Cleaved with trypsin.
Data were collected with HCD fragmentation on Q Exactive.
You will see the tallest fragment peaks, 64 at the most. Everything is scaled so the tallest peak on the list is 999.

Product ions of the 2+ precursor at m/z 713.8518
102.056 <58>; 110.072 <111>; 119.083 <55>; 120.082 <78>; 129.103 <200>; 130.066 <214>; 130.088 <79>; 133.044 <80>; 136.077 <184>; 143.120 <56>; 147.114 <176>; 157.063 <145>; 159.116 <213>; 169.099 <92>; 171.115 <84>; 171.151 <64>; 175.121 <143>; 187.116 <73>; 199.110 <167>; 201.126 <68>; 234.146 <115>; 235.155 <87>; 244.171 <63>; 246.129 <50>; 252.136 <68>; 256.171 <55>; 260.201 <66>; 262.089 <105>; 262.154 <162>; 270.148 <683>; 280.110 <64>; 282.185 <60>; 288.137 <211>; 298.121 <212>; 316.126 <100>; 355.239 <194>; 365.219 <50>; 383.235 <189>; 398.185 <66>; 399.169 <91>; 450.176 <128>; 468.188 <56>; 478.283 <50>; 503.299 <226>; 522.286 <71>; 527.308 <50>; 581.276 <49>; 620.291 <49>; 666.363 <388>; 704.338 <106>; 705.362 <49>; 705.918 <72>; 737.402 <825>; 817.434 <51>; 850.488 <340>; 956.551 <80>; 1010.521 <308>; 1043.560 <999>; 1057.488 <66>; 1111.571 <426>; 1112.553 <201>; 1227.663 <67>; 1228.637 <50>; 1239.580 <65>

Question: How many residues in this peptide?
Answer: 11 residues.

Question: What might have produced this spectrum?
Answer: EWTC(+57.02)IAYSQLR [99%]

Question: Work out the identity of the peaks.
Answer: 175.121 -> y1; 503.299 -> y4; 666.363 -> y5; 737.402 -> y6; 850.488 -> y7; 1010.521 -> y8; 1111.571 -> y9; 298.121 -> b2-H2O; 399.169 -> b3-H2O; 102.056 -> a1; 288.137 -> a2; 133.044 -> imm(C(cam)); 136.077 -> imm(Y)

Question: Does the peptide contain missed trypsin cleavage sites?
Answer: No missed sites.

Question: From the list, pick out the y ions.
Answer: y1, y4, y5, y6, y7, y8 and y9.

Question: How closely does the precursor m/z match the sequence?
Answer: The m/z calculates to 713.8428, so the error is +12.6 ppm.